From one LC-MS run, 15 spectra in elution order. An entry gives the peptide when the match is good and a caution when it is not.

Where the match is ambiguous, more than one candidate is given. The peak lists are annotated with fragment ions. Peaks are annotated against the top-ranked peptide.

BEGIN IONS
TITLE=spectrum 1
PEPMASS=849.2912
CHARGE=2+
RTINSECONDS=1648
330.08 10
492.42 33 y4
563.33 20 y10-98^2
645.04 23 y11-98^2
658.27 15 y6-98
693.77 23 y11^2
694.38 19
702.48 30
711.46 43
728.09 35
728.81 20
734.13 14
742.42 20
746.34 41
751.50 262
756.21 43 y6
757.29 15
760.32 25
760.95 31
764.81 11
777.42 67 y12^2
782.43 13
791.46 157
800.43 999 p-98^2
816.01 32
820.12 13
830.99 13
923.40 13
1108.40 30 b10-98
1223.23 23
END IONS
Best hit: SGS[Phospho]YSGRS[Phospho]PS[Phospho]PYGR
Confidence in the match: uncertain, 55%
Close rivals: SGS[Phospho]YS[Phospho]GRSPS[Phospho]PYGR (outside chance, 15%); S[Phospho]GSYSGRS[Phospho]PS[Phospho]PYGR (outside chance, 10%)

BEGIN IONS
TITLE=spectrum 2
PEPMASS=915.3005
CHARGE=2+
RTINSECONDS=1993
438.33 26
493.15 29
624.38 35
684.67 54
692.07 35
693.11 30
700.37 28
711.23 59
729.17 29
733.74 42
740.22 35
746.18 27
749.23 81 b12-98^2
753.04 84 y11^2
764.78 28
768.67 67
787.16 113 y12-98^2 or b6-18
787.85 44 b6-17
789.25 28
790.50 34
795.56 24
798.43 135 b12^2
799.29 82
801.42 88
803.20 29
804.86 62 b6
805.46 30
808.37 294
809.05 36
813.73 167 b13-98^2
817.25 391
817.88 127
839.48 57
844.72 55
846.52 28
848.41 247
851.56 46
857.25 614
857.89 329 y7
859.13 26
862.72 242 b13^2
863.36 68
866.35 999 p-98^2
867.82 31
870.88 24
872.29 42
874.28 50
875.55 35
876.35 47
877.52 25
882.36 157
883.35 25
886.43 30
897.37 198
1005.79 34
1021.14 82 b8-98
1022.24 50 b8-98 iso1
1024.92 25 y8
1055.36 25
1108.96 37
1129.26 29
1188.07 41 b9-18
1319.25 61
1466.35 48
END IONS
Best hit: ASS[Phospho]RRS[Phospho]S[Phospho]FSMEEES
Confidence in the match: outside chance, 30%
Close rivals: AS[Phospho]S[Phospho]RRS[Phospho]SFSMEEES (outside chance, 20%); AS[Phospho]S[Phospho]RRSS[Phospho]FSMEEES (outside chance, 15%); AS[Phospho]SRRS[Phospho]S[Phospho]FSMEEES (outside chance, 10%)

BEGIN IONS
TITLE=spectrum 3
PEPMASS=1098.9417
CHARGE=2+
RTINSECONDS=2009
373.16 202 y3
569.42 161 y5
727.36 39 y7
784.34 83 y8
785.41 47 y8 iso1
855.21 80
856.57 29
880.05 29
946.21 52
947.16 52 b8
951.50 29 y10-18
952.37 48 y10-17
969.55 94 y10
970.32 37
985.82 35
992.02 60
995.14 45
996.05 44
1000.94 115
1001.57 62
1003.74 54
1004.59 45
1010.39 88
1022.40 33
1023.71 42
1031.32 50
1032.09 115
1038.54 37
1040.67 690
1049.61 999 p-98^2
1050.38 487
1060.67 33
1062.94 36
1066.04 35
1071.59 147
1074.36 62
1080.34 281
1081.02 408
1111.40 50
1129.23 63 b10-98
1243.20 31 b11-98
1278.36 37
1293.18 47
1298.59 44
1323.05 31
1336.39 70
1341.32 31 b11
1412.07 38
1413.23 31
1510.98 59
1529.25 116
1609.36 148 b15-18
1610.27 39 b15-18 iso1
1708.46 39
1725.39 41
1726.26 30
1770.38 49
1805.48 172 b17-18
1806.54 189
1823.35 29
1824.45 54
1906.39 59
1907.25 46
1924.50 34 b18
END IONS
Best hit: TSS[Phospho]TC[Carbamidomethyl]SNES[Phospho]LNAGGTPVTPR via the M+1 peak
Confidence in the match: outside chance, 15%
Close rivals: TSSTC[Carbamidomethyl]S[Phospho]NES[Phospho]LNAGGTPVTPR via the M+1 peak (outside chance, 10%); TSS[Phospho]TC[Carbamidomethyl]S[Phospho]NESLNAGGTPVTPR via the M+1 peak (outside chance, 10%); TSST[Phospho]C[Carbamidomethyl]SNES[Phospho]LNAGGTPVTPR via the M+1 peak (outside chance, 5%)

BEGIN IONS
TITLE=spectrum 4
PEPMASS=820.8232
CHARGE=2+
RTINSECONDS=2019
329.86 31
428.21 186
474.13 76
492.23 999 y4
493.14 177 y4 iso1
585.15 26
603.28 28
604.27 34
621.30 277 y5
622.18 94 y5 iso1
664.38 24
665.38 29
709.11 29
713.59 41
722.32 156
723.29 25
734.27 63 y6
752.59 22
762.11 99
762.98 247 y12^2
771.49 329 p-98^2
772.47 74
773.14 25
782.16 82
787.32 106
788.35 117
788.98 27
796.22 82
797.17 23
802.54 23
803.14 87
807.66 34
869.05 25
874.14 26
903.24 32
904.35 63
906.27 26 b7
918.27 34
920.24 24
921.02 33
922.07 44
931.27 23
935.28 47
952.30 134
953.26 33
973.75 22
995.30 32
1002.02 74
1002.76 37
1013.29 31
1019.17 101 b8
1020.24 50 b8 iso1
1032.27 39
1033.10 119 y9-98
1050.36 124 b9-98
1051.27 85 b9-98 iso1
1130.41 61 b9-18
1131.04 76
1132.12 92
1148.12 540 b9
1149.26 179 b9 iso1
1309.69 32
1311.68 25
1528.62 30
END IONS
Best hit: NLNS[Phospho]S[Phospho]TELEPM[Oxidation]TK via the M+1 peak
Confidence in the match: uncertain, 45%
Close rivals: NLNS[Phospho]ST[Phospho]ELEPM[Oxidation]TK via the M+1 peak (outside chance, 20%); NLNSS[Phospho]T[Phospho]ELEPM[Oxidation]TK via the M+1 peak (outside chance, 15%)

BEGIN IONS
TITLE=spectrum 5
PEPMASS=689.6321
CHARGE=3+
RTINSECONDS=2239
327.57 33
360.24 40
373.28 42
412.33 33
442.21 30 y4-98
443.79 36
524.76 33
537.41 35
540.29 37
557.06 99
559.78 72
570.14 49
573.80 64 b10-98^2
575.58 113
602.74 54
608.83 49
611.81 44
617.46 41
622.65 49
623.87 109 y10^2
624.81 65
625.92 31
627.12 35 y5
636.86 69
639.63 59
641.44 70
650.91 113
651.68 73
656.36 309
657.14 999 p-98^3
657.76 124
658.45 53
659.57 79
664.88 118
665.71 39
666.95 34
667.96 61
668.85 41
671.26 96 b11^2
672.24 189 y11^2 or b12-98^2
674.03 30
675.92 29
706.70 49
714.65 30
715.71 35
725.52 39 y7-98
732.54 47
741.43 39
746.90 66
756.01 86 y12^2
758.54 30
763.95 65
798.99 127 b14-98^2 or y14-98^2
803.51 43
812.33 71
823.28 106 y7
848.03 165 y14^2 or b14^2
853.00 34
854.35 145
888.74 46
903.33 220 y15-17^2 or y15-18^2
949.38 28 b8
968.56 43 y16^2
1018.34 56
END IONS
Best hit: MLQALS[Phospho]PKQS[Phospho]PVSS[Phospho]PTR
Confidence in the match: favoured, 80%
Close rivals: MLQALS[Phospho]PKQS[Phospho]PVSSPT[Phospho]R (outside chance, 10%); MLQALS[Phospho]PKQS[Phospho]PVS[Phospho]SPTR (outside chance, 5%)

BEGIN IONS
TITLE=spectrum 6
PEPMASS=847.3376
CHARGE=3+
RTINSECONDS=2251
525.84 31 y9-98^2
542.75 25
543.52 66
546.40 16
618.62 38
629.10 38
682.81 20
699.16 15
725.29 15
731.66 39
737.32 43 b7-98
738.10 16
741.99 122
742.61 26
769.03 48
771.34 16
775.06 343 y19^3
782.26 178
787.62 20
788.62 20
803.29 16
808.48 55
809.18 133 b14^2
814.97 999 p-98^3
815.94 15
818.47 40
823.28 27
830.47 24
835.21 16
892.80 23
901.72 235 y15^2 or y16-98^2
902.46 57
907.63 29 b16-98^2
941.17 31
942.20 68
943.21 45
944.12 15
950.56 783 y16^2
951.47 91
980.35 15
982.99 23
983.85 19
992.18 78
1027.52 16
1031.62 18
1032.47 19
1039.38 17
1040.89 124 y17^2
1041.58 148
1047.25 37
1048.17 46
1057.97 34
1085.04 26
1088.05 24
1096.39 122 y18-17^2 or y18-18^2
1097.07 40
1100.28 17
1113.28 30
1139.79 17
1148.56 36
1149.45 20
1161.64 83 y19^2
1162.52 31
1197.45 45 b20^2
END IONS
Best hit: SMLQT[Phospho]PPDQNLSGS[Phospho]KS[Phospho]PC[Carbamidomethyl]PQK
Confidence in the match: favoured, 65%
Close rivals: SMLQT[Phospho]PPDQNLS[Phospho]GSKS[Phospho]PC[Carbamidomethyl]PQK (outside chance, 15%)

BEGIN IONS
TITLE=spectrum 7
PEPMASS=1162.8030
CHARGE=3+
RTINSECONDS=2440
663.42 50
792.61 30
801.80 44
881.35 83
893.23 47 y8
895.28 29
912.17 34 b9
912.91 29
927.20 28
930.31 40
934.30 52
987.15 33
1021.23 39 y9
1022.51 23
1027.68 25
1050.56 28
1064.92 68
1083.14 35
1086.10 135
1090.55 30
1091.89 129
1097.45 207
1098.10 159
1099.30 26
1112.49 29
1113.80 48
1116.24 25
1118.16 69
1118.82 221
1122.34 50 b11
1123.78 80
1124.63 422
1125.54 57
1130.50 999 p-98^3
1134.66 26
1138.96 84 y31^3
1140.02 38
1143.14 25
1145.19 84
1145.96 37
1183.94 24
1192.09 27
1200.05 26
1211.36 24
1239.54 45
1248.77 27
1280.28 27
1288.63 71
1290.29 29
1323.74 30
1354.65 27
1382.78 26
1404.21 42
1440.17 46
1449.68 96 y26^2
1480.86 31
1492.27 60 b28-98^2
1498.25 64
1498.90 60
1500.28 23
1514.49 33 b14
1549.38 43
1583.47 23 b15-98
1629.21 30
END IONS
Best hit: AAFTTPDHAPLS[Phospho]PQS[Phospho]SVASS[Phospho]GSEQTEEQGSSR
Confidence in the match: outside chance, 15%
Close rivals: AAFTTPDHAPLS[Phospho]PQS[Phospho]SVASSGS[Phospho]EQTEEQGSSR (outside chance, 15%); AAFTTPDHAPLS[Phospho]PQSS[Phospho]VASS[Phospho]GSEQTEEQGSSR (outside chance, 15%); AAFTTPDHAPLS[Phospho]PQSS[Phospho]VASSGS[Phospho]EQTEEQGSSR (outside chance, 15%)

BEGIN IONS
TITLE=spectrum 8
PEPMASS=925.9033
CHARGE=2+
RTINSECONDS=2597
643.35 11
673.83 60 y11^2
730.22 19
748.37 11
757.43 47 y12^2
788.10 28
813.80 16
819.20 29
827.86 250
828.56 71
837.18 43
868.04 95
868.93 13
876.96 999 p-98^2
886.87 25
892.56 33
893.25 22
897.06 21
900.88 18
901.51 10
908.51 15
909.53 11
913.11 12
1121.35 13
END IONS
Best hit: GS[Phospho]LS[Phospho]PRS[Phospho]PVSNLQLR
Confidence in the match: favoured, 80%

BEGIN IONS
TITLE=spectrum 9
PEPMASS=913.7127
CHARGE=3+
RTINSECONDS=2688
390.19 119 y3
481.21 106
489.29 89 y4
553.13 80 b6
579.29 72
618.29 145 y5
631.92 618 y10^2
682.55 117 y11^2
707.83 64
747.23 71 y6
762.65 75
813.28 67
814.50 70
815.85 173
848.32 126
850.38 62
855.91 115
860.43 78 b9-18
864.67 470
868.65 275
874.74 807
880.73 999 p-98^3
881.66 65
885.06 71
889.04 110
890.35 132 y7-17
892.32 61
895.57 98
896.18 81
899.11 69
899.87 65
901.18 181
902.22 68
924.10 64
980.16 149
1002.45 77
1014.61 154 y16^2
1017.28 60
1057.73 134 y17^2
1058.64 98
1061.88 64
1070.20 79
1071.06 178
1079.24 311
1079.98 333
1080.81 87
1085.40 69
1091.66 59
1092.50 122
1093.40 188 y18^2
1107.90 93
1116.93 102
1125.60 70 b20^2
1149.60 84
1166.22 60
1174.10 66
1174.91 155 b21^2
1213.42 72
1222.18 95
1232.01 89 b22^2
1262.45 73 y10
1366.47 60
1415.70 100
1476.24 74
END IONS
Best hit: LAALALASS[Phospho]ENSS[Phospho]TPEEC[Carbamidomethyl]EEVNEK via the M+1 peak
Confidence in the match: outside chance, 15%
Close rivals: LAALALASS[Phospho]ENS[Phospho]STPEEC[Carbamidomethyl]EEVNEK via the M+1 peak (outside chance, 15%); LAALALASS[Phospho]ENSST[Phospho]PEEC[Carbamidomethyl]EEVNEK via the M+1 peak (outside chance, 10%); LAALALAS[Phospho]SENSS[Phospho]TPEEC[Carbamidomethyl]EEVNEK via the M+1 peak (outside chance, 10%)

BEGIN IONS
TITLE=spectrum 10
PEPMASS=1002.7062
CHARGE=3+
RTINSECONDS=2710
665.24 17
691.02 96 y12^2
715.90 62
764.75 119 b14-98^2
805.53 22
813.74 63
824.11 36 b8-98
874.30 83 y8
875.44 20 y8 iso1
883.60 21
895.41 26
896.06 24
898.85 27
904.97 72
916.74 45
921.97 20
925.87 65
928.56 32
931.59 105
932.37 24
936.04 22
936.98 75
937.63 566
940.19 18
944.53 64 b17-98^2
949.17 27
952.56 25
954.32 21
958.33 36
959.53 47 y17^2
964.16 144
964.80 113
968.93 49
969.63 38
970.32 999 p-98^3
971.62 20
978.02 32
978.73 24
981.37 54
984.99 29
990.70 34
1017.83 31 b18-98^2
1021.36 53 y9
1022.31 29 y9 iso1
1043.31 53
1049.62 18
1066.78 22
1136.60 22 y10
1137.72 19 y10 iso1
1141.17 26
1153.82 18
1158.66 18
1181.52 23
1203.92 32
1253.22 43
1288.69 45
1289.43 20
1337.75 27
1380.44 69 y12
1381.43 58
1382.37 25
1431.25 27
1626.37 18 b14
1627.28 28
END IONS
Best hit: M[Oxidation]GQAGS[Phospho]T[Phospho]IS[Phospho]NSHAQPFDFPDDSQNAK
Confidence in the match: uncertain, 45%
Close rivals: M[Oxidation]GQAGS[Phospho]T[Phospho]ISNS[Phospho]HAQPFDFPDDSQNAK (outside chance, 20%); M[Oxidation]GQAGS[Phospho]TIS[Phospho]NS[Phospho]HAQPFDFPDDSQNAK (outside chance, 20%)

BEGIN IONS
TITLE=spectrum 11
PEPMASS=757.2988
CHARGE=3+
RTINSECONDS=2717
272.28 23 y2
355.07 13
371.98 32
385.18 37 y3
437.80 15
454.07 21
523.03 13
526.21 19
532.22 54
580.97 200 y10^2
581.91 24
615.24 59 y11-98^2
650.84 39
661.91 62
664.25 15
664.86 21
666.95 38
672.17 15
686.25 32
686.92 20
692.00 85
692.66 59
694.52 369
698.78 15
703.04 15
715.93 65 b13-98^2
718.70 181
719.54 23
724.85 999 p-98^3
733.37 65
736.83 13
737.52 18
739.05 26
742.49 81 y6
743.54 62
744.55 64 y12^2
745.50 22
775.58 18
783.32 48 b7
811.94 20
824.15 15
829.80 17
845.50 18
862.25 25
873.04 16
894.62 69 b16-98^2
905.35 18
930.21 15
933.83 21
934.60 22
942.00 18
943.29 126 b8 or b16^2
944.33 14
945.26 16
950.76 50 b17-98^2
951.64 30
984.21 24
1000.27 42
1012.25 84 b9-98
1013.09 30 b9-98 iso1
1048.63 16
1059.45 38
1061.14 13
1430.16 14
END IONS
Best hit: RS[Phospho]SDSGLC[Carbamidomethyl]S[Phospho]PPGS[Phospho]PLM[Oxidation]LPR
Confidence in the match: uncertain, 50%
Close rivals: RSS[Phospho]DSGLC[Carbamidomethyl]S[Phospho]PPGS[Phospho]PLM[Oxidation]LPR (outside chance, 35%); RSSDS[Phospho]GLC[Carbamidomethyl]S[Phospho]PPGS[Phospho]PLM[Oxidation]LPR (outside chance, 5%)

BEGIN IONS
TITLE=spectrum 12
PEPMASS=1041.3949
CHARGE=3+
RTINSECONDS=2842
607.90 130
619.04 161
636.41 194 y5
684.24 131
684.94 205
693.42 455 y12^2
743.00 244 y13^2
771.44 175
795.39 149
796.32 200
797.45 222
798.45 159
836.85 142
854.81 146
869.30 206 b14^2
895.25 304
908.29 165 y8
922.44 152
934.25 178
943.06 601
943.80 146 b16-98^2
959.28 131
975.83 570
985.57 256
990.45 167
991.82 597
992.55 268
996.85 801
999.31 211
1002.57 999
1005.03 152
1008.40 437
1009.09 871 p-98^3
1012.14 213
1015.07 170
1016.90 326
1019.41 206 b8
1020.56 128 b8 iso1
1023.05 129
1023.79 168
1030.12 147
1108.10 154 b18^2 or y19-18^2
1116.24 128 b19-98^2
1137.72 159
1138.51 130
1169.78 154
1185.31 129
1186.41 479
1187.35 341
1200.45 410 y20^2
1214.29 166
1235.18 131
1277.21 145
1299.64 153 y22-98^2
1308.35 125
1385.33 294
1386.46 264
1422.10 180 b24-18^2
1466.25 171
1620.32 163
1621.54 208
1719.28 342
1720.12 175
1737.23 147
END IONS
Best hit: ELAIT[Phospho]DS[Phospho]EHS[Phospho]DAEVSC[Carbamidomethyl]TENGTFNLSR
Confidence in the match: outside chance, 30%
Close rivals: ELAIT[Phospho]DSEHS[Phospho]DAEVS[Phospho]C[Carbamidomethyl]TENGTFNLSR (outside chance, 20%)

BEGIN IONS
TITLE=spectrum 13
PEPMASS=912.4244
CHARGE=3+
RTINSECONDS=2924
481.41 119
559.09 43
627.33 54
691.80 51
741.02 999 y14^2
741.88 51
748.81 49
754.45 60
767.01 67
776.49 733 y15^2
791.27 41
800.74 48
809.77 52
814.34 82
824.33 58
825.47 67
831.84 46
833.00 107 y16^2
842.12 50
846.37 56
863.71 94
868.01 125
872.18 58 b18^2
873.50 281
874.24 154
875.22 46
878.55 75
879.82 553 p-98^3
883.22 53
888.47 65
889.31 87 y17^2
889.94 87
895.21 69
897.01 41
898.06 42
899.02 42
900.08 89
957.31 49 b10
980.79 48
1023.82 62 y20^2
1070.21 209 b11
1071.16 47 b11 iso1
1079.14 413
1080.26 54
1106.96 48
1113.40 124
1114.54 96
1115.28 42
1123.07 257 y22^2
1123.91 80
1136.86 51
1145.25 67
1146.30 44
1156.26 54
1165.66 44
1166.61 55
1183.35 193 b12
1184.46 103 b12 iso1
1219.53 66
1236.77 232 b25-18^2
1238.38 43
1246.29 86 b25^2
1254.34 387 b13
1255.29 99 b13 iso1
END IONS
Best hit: ADTTTPTPTAILAPGS[Phospho]PAS[Phospho]PPGSLEPK via the M+1 peak
Confidence in the match: favoured, 80%
Close rivals: ADTTTPTPTAILAPGSPAS[Phospho]PPGS[Phospho]LEPK via the M+1 peak (outside chance, 5%)

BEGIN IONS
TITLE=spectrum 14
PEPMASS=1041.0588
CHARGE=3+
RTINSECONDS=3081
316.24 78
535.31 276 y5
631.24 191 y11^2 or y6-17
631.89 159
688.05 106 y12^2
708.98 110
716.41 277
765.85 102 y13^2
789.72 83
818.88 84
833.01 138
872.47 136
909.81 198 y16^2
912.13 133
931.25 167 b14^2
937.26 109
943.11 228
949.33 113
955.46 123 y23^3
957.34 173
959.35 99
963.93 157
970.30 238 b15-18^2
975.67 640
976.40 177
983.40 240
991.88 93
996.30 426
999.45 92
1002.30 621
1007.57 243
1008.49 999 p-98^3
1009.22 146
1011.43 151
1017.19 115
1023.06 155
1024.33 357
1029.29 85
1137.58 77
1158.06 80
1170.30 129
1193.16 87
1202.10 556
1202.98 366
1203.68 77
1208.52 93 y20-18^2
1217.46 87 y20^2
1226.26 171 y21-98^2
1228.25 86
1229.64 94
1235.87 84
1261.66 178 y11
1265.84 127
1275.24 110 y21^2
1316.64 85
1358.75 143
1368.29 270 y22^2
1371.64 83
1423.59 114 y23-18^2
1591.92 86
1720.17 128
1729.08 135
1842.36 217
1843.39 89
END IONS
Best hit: EQEWDS[Phospho]S[Phospho]S[Phospho]DGTERLPEEEEIGPFSK
Confidence in the match: uncertain, 40%
Close rivals: EQEWDS[Phospho]SS[Phospho]DGT[Phospho]ERLPEEEEIGPFSK (outside chance, 15%); EQEWDS[Phospho]S[Phospho]SDGT[Phospho]ERLPEEEEIGPFSK (outside chance, 15%); EQEWDSS[Phospho]S[Phospho]DGT[Phospho]ERLPEEEEIGPFSK (outside chance, 10%)

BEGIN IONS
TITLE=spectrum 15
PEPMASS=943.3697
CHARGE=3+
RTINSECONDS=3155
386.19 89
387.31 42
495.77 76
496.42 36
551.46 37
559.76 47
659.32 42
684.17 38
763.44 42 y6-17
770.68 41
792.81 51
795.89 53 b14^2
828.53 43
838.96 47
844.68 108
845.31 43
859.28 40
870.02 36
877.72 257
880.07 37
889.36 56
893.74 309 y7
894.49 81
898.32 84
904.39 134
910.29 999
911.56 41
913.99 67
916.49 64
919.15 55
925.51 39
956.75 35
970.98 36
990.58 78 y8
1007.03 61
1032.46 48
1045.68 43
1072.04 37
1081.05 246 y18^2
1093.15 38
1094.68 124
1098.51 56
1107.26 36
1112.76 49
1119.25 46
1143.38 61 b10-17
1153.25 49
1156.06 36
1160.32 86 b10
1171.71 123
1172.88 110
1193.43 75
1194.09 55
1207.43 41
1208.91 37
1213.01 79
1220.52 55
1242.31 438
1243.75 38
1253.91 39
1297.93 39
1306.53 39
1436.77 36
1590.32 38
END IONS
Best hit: LEASS[Phospho]VPNS[Phospho]DDDAESC[Carbamidomethyl]PIC[Carbamidomethyl]LNAFR via the M+1 peak
Confidence in the match: outside chance, 25%
Close rivals: LEAS[Phospho]SVPNS[Phospho]DDDAESC[Carbamidomethyl]PIC[Carbamidomethyl]LNAFR via the M+1 peak (outside chance, 25%); LEASS[Phospho]VPNSDDDAES[Phospho]C[Carbamidomethyl]PIC[Carbamidomethyl]LNAFR via the M+1 peak (outside chance, 10%); LEAS[Phospho]SVPNSDDDAES[Phospho]C[Carbamidomethyl]PIC[Carbamidomethyl]LNAFR via the M+1 peak (outside chance, 10%)

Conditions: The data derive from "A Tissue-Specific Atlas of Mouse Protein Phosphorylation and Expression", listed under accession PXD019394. The specimen is from Mus musculus. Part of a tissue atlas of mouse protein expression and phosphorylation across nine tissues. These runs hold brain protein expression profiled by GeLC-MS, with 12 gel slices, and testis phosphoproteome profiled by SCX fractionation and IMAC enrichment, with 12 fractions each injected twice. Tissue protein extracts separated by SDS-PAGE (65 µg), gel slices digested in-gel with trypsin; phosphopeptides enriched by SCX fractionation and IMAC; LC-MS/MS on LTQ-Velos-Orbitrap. Sample conditions: run type: fraction series; material: testis; extract: phosphopeptides, SCX-IMAC enrichment; fraction: 2. The proteins underwent trypsin digestion. Ion dissociation was performed by CID. Low-resolution MS/MS; allow 0.5 m/z on fragment masses.